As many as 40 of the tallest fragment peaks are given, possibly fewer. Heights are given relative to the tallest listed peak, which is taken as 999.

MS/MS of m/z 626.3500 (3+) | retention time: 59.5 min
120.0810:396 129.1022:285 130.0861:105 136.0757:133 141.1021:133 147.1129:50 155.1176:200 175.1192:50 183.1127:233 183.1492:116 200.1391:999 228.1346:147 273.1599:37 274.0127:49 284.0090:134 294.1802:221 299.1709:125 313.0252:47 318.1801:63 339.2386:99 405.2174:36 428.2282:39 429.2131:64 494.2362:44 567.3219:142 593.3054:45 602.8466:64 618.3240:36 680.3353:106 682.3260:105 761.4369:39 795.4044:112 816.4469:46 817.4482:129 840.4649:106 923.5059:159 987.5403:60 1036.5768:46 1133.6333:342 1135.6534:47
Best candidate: NIQGLFAPLKLQMEFK [confident]
Formula: C88H141N21O22S
Calculated monoisotopic mass: 1876.0281 Da
Precursor error: +0.1 ppm
Taxon: Homo sapiens
Observed mass: 1876.028 Da
Residues whose order the peaks leave open: N1-I2, G4-F6, Q12-E14
Identified fragments:
120.0810 396 immonium F
129.1022 285 y1-18
130.0861 105 y1-17
136.0757 133 unassigned
141.1021 133 unassigned
147.1129 50 y1
155.1176 200 unassigned
175.1192 50 unassigned
183.1127 233 unassigned
183.1492 116 unassigned
200.1391 999 a2
228.1346 147 b2
273.1599 37 unassigned
274.0127 49 unassigned
284.0090 134 unassigned
294.1802 221 y2
299.1709 125 internal IQG
313.0252 47 unassigned
318.1801 63 internal GLF
339.2386 99 internal PLK
405.2174 36 y3-18
428.2282 39 unassigned
429.2131 64 unassigned
494.2362 44 unassigned
567.3219 142 y9(2+)
593.3054 45 unassigned
602.8466 64 y10(2+)
618.3240 36 unassigned
680.3353 106 unassigned
682.3260 105 y5
761.4369 39 y13(2+)
795.4044 112 y6
816.4469 46 y14-18(2+)
817.4482 129 unassigned
840.4649 106 unassigned
923.5059 159 y7
987.5403 60 unassigned
1036.5768 46 y8
1133.6333 342 y9
1135.6534 47 unassigned

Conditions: The specimen is from Homo sapiens. The protein sample was treated with trypsin for digestion. Peptide fragmentation: HCD.